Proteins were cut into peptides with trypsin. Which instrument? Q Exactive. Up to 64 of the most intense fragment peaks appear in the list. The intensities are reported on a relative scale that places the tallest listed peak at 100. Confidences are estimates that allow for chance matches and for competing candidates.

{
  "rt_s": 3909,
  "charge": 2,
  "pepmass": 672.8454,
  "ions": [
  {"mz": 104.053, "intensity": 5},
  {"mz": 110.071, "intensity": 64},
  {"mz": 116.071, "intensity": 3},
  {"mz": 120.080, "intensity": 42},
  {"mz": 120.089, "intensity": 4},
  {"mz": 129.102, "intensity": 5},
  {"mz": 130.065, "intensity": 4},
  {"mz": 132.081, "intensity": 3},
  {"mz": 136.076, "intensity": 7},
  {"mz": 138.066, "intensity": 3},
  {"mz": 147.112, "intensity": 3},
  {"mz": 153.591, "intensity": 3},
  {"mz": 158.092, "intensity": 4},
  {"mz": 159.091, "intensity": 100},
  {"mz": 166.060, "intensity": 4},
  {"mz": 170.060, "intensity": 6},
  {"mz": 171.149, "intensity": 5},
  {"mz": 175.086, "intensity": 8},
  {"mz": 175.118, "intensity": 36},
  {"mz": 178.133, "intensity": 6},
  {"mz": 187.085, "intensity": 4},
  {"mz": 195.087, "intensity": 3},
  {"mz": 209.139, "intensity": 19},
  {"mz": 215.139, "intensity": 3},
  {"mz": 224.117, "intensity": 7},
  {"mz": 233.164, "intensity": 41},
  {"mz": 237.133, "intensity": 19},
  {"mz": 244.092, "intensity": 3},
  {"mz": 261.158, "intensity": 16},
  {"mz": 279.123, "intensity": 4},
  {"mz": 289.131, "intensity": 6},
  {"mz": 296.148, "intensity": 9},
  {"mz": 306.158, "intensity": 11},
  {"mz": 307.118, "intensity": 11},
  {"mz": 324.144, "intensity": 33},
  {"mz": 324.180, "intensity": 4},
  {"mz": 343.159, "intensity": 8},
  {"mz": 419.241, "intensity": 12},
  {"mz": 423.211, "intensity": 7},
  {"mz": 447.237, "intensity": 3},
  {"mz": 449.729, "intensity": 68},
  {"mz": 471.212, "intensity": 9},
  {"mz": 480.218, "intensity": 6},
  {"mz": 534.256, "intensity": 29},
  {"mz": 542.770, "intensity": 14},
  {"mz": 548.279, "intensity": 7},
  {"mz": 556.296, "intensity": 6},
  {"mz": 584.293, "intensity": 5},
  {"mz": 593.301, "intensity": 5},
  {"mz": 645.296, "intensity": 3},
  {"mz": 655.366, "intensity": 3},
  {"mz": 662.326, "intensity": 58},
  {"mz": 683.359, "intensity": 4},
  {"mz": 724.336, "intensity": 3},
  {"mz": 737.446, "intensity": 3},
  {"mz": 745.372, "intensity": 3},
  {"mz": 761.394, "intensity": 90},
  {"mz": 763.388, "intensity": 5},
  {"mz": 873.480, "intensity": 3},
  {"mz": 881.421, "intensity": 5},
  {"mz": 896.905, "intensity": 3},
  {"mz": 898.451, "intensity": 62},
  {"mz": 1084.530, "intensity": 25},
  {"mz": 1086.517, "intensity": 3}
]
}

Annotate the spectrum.
175.12 -> y1 +R; 306.16 -> y2 +M; 419.24 -> y3 +I; 548.28 -> y4 +E; 662.33 -> y5 +N; 761.39 -> y6 +V; 898.45 -> y7 +H; 449.73 -> y7^2+; 1084.53 -> y8 +W; 542.77 -> y8^2+; 261.16 -> b2 +LF; 447.24 -> b3 +W; 584.29 -> b4 +H; 683.36 -> b5 +V; 158.09 -> y1-NH3; 289.13 -> y2-NH3; 645.30 -> y5-NH3; 881.42 -> y7-NH3; 534.26 -> y8-NH3^2+; 233.16 -> a2; 556.30 -> a4; 655.37 -> a5; 209.14 -> int HV-CO; 237.13 -> int HV; 244.09 -> int NE; 296.15 -> int WH-CO; 324.14 -> int WH; 343.16 -> int VNE; 423.21 -> int WHV; 471.21 -> int FWH; 480.22 -> int HVNE; 104.05 -> imm. M; 110.07 -> imm. H; 120.08 -> imm. F; 159.09 -> imm. W

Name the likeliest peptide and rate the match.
{"LFWHVNEIMR": 0.99}

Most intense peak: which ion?
The signal at m/z 159.091 corresponds to imm. W, namely the immonium ion of tryptophan.

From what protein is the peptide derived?
Cytochrome ubiquinol oxidase subunit I (NITMOv2_3643, A0A0K2GGF2), residues 563 to 572.